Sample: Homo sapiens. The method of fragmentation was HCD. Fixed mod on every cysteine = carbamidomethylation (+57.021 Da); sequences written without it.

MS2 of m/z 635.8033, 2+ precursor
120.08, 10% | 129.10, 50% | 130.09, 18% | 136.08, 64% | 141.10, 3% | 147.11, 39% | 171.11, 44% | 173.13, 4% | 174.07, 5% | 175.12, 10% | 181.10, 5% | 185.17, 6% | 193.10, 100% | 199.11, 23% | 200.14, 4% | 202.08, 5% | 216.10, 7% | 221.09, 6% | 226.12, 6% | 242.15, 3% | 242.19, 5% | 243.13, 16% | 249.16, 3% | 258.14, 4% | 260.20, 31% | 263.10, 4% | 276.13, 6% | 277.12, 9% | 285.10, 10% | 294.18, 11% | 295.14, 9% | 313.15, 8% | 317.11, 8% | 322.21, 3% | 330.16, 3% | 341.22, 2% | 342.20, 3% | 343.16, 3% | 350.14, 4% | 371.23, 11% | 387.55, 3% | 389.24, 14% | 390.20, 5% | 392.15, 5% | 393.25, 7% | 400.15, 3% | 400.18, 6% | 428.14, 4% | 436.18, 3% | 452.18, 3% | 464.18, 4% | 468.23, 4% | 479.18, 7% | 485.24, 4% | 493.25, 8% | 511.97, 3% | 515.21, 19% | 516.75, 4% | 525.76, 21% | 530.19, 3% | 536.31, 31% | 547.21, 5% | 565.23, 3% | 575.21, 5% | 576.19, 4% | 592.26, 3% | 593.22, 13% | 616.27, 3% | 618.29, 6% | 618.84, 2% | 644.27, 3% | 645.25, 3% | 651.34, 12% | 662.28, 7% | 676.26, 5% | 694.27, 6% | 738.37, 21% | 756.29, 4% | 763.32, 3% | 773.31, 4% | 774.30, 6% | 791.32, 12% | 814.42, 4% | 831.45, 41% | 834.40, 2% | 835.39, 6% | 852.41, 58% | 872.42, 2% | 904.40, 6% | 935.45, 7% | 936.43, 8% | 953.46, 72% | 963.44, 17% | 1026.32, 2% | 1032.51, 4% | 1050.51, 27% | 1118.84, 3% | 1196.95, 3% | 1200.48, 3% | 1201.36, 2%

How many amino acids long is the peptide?
Length: 11 residues.

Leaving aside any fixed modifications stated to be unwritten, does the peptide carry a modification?
No, nothing to report.

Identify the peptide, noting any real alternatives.
GYPTNSDFELK
Probability correct: 0.99
Could also be: none close

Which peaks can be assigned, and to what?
{"120.08": "imm. F", "129.10": "y1-H2O", "130.09": "y1-NH3", "136.08": "imm. Y", "147.11": "y1", "171.11": "int PT-CO", "181.10": "int PT-H2O", "193.10": "a2", "199.11": "int PT", "202.08": "int NS", "216.10": "int TN", "221.09": "b2", "242.19": "y2-H2O", "243.13": "int EL", "260.20": "y2", "263.10": "int DF", "277.12": "int FE", "295.14": "int PTN-H2O", "313.15": "int PTN", "317.11": "int NSD", "350.14": "int SDF", "371.23": "y3-H2O", "389.24": "y3", "390.20": "int FEL", "392.15": "int DFE", "400.18": "int PTNS", "464.18": "int NSDF", "468.23": "y8-H2O^2+", "479.18": "int SDFE", "515.21": "int PTNSD", "516.75": "y9-H2O^2+", "525.76": "y9^2+", "536.31": "y4", "651.34": "y5", "662.28": "int PTNSDF", "738.37": "y6", "834.40": "y7-H2O", "835.39": "y7-NH3", "852.41": "y7", "935.45": "y8-H2O", "936.43": "y8-NH3", "953.46": "y8", "1050.51": "y9"}